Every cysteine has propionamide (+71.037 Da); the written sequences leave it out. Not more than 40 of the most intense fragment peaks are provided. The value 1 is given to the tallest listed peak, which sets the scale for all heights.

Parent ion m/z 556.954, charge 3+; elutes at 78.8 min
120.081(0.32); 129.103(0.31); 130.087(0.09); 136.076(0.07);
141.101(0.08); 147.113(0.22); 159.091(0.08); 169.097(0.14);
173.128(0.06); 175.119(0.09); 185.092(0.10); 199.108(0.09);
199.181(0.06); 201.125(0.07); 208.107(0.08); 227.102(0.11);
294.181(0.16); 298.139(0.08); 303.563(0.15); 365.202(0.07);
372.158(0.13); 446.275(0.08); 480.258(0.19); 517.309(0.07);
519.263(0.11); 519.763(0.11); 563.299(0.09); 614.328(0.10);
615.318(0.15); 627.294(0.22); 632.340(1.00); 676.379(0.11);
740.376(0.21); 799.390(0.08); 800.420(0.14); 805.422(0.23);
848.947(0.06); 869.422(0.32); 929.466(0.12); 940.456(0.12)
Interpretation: KFGIADPAEIM[Oxidation]WFK
Estimated confidence: 99%
Chemical formula: C80H117N17O20S; Monoisotopic mass: 1667.8382 Da; Matched intensity: 81%; Bond coverage: 10 of 13; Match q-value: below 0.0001; Order not shown by the fragments: K1-I4
Ion assignments:
b6	632.340
immonium F	120.081
y6	869.422
y1-H2O	129.103
y6-CH4SO	805.422
y1	147.113
y4	627.294
y5	740.376
y3	480.258
y2	294.181
b6-NH3	615.318
b8	800.420
int PA	169.097
b9	929.466
y7	940.456
y5-CH4SO	676.379
y8 2+ isotope	519.763
y8 2+	519.263
b6-H2O	614.328
y4-CH4SO	563.299
y1-NH3	130.087
immonium W	159.091
b4	446.275
int PA-CO	141.101
int PAE	298.139
b5	517.309
b7 2+	365.202

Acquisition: The sample material stems from Bos taurus. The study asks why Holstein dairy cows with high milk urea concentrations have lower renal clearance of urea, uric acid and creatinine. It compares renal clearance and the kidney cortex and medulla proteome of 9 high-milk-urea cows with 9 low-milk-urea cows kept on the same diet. Conditions of this sample: strain: German Holstein; material: kidney cortex and medulla; medium: total mixed ration, 15% crude protein. The digesting enzyme was trypsin. The instrument in this experiment was Q Exactive HF.